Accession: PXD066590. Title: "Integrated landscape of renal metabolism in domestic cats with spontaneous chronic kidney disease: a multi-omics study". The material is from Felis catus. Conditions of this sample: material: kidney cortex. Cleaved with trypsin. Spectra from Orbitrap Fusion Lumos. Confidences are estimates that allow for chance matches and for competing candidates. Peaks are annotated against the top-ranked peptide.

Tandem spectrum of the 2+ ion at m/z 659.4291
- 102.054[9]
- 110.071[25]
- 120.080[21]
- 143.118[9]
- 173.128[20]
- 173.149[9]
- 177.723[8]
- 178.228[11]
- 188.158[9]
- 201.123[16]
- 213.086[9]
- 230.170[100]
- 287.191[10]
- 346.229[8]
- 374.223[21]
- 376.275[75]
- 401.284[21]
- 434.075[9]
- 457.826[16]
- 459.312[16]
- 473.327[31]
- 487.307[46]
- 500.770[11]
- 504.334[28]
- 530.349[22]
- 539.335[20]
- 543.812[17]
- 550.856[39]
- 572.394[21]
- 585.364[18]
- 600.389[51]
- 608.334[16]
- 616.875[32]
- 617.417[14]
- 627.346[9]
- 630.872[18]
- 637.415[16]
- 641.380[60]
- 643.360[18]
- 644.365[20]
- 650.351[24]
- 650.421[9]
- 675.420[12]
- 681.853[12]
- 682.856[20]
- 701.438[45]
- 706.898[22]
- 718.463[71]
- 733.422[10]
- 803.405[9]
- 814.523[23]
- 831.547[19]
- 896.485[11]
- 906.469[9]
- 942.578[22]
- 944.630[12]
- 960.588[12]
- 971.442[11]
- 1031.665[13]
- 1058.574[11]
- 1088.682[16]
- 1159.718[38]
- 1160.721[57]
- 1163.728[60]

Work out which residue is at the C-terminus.
K (lysine).

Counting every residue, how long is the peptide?
Peptide length = 8 residues.

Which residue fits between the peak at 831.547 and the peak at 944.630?
Taking the difference yields 113.083, in agreement with leucine or isoleucine (L/I), residue mass 113.084.

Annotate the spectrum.
376.275: y1, 504.334: y2, 617.417: y3, 718.463: y4, 831.547: y5, 944.630: y6, 1031.665: y7, 287.191: b1, 374.223: b2, 487.307: b3, 600.389: b4, 701.438: b5, 814.523: b6, 942.578: b7, 346.229: a2, 459.312: a3, 572.394: a4, 650.421: precursor-H2O²⁺, 230.170: cleaved tag

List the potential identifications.
* [TMT6plex]-GSLITLQK[TMT6plex] (very high)

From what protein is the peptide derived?
Aspartate beta-hydroxylase (ASPH, A0ABI7WJA8), residues 458 to 465.